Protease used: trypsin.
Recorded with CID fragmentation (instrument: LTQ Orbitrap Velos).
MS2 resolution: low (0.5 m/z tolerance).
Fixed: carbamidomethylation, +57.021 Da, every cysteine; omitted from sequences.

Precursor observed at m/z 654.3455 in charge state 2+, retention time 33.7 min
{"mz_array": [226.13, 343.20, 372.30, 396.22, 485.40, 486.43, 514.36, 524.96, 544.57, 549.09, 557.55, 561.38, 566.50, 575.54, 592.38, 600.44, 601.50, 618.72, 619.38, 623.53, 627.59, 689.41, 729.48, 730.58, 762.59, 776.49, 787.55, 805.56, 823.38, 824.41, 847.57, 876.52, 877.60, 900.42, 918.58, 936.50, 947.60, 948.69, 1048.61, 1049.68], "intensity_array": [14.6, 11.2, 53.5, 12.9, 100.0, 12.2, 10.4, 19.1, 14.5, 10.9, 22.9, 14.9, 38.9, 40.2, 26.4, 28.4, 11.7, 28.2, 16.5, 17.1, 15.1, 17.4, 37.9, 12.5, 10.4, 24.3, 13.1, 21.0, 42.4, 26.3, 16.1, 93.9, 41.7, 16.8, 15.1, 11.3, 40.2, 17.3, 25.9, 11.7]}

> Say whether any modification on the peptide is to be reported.
None.

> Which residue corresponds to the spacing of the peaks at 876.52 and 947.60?
Here the gap is 71.08, a match for alanine (A) with its residue mass of 71.04.

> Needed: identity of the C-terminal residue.
It is lysine (K).

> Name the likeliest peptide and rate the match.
{"ASTTAFEDIPKK": "very high"}

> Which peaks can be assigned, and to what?
343.20  b4-H2O
372.30  y3
485.40  y4
486.43  y4 13C
524.96  y9 2+
561.38  b6-H2O
566.50  y10-H2O 2+
575.54  y10 2+
600.44  y5
601.50  y5 13C
729.48  y6
730.58  y6 13C
823.38  b8
824.41  b8 13C
876.52  y7
877.60  y7 13C
936.50  b9
947.60  y8
948.69  y8 13C
1048.61  y9
1049.68  y9 13C

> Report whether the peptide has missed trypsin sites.
1, namely after K11.

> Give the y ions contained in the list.
y3, y4, y5, y6, y7, y8, y9 and y10.

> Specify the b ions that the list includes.
b8 and b9.